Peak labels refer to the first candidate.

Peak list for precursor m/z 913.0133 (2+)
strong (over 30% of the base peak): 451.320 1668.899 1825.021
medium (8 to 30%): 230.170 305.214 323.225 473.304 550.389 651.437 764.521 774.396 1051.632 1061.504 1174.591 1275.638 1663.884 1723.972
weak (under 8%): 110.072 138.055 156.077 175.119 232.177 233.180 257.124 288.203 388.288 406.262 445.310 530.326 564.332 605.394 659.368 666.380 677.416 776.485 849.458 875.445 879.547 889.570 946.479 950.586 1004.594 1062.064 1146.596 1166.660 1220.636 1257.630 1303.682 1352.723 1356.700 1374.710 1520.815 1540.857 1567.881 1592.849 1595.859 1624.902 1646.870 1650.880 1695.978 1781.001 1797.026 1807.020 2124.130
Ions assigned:
451.320: y1
550.389: y2
651.437: y3
764.521: y4
879.547: y5
950.586: y6
1051.632: y7
1166.660: y8
1352.723: y10
473.304: b2
530.326: b3
659.368: b4
774.396: b5
875.445: b6
946.479: b7
1061.504: b8
1174.591: b9
1275.638: b10
1374.710: b11
1257.630: b10-18
1356.700: b11-18
445.310: a2
1146.596: a9
1825.021: parent
305.214: intact tag
Candidate peptides: {"[TMTpro]-PAGEDTADITVK[TMTpro]": 0.99}
Mods: a TMTpro tag on the N-terminus and a TMTpro tag on K12; Molecular formula: C67[13C]14H135N15[15N]4O27; Theoretical neutral mass: 1824.0126 Da; Mass error: -0.3 ppm; Matched intensity: 55%; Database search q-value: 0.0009; Protein: Myosin-binding protein C, cardiac-type (LOC103059827, A0A9F2QZM3); Protein's organism: Python bivittatus; Specificity: one end was not made by the enzyme

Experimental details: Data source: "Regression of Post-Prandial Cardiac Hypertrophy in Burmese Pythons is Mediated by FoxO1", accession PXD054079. Origin (species): Python bivittatus. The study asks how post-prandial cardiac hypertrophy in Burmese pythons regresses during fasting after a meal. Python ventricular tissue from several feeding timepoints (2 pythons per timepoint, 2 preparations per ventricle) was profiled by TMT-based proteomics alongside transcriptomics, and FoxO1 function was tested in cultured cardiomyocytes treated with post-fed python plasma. enzyme=trypsin. Instrument used: Q Exactive HF-X. These are deconvoluted peaks, so an ion of higher charge, the precursor included, can appear at its 1+ m/z.